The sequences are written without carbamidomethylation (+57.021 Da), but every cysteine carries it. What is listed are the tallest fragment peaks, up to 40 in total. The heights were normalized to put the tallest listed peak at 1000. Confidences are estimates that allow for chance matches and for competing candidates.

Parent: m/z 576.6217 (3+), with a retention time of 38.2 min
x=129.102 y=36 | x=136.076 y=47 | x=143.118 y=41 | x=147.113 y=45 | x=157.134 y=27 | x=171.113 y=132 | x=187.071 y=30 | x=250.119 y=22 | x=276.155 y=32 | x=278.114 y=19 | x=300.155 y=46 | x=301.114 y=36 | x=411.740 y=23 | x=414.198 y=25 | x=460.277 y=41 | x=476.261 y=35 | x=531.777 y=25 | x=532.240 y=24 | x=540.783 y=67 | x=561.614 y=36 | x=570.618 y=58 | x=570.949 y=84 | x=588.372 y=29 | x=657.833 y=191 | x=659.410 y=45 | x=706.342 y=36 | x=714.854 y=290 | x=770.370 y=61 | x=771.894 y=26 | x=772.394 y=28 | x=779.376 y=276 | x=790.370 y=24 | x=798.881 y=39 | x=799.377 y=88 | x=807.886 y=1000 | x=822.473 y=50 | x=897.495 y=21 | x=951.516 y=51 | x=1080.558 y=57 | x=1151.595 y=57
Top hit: LGENYAEEYAKALEK, probability 99%
Formula: C77H118N18O27
Calculated monoisotopic mass: 1726.8414 Da
Error: +1.1 ppm
Backbone bonds with an ion: 13 of 14
Measured neutral mass: 1726.843 Da
What each peak is:
x=129.102 y=36 = y1-H2O | x=136.076 y=47 = imm(Y) | x=143.118 y=41 = a2 | x=147.113 y=45 = y1 | x=157.134 y=27 = ? | x=171.113 y=132 = b2 | x=187.071 y=30 = GE internal | x=250.119 y=22 = NY-CO internal | x=276.155 y=32 = y2 | x=278.114 y=19 = NY internal | x=300.155 y=46 = b3 | x=301.114 y=36 = GEN internal | x=411.740 y=23 = y7^2 | x=414.198 y=25 = b4 | x=460.277 y=41 = y4 | x=476.261 y=35 = y8^2 | x=531.777 y=25 = y9-H2O^2 | x=532.240 y=24 = ? | x=540.783 y=67 = y9^2 | x=561.614 y=36 = ? | x=570.618 y=58 = precursor-H2O^3 | x=570.949 y=84 = precursor-NH3^3 | x=588.372 y=29 = y5 | x=657.833 y=191 = y11^2 | x=659.410 y=45 = y6 | x=706.342 y=36 = y12-NH3^2 | x=714.854 y=290 = y12^2 | x=770.370 y=61 = y13-H2O^2 | x=771.894 y=26 = ? | x=772.394 y=28 = ? | x=779.376 y=276 = y13^2 | x=790.370 y=24 = ? | x=798.881 y=39 = y14-H2O^2 | x=799.377 y=88 = y14-NH3^2 | x=807.886 y=1000 = y14^2 | x=822.473 y=50 = y7 | x=897.495 y=21 = ? | x=951.516 y=51 = y8 | x=1080.558 y=57 = y9 | x=1151.595 y=57 = y10

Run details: Experimental condition: run type: standard. Fragmented by HCD. The peptides are synthetic standards.